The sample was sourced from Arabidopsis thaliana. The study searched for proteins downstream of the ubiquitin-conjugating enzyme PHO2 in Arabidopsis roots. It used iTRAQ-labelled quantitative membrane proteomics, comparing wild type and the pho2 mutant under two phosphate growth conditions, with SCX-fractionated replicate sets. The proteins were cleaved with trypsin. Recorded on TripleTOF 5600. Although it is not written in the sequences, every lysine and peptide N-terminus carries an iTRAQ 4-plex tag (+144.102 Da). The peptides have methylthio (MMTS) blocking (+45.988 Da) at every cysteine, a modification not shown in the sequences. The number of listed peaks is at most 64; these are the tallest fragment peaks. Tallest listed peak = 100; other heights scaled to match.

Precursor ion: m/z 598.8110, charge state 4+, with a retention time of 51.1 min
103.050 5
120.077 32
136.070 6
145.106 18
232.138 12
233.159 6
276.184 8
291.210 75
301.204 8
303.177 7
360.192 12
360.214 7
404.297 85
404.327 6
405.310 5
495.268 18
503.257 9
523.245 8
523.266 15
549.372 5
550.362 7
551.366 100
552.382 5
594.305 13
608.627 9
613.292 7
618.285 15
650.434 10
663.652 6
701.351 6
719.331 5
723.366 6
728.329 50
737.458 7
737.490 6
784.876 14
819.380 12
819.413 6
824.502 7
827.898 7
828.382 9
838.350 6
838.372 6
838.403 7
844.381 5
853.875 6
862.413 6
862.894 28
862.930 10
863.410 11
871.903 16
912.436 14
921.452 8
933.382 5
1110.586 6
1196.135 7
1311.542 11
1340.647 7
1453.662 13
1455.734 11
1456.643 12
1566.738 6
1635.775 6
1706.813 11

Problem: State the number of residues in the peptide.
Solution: Number of residues: 18.

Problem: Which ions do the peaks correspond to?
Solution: 291.210 = y1, 404.297 = y2, 551.366 = y3, 276.184 = y3++, 650.434 = y4, 737.458 = y5, 824.502 = y6, 232.138 = b1, 303.177 = b2, 523.266 = b4, 594.305 = b5, 838.372 = b7, 1110.586 = b8, 613.292 = b9++, 1340.647 = b10, 728.329 = b11++, 784.876 = b12++, 828.382 = b13++, 871.903 = b14++, 921.452 = b15++, 719.331 = b11-H2O++, 819.380 = b13-H2O++, 862.894 = b14-H2O++, 912.436 = b15-H2O++, 495.268 = a4, 503.257 = DKD internal, 618.285 = DKDD internal

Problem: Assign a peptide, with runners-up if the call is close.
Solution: {"SAGYAEDKDDDLSSVFLK": "99%"}

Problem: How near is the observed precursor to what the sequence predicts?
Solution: With a calculated m/z of 598.8116, the error comes to -0.9 ppm.

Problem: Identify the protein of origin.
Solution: Ureidoglycolate hydrolase (UAH, Q8VXY9), residues 226 to 243 (other genes whose proteins hold it: 3).